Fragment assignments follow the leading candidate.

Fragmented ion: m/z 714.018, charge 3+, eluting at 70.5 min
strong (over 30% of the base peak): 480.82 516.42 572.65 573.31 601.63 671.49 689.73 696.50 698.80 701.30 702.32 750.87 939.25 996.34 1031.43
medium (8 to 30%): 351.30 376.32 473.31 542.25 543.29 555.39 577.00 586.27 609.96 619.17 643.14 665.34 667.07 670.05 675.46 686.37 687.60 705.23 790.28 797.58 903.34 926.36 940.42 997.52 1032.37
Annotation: 701.30 y6 | 351.30 y6²⁺ | 939.25 y8 +GT(ph) | 996.34 y9 +G | 555.39 y10²⁺ +I | 619.17 y12²⁺ +GA | 473.31 b3 +(tmt)-AAT | 790.28 b6 +MEG | 903.34 b7 +I | 1031.43 b9 +GA | 516.42 b9²⁺ | 572.65 b10²⁺ +I | 601.63 b11²⁺ +G | 926.36 b17²⁺ | 671.49 b13-H3PO4²⁺ | 586.27 b4-H2O or y5-H2O | 940.42 y8+i | 997.52 y9+i | 1032.37 b9+i
Matches:
  (tmt)-AATMEGIGAIGGT(ph)PPAFNR (prob. 90%)
Share of listed intensity explained: 52%
Cleavage: one end was not made by the enzyme
Stretches of unproven order: A1-T3, M4-G6, G8-A9, G12-T13, P14-F17, N18-R19

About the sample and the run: In terms of species, the sample is from Homo sapiens. Recorded for this sample: strain: HEK293T; material: cells; extract: phosphopeptide enrichment (Fe-NTA); fraction: 6. The peptides result from digestion with trypsin. Measured on Orbitrap Fusion Lumos (CID). Fragment m/z values are accurate only to about 0.5.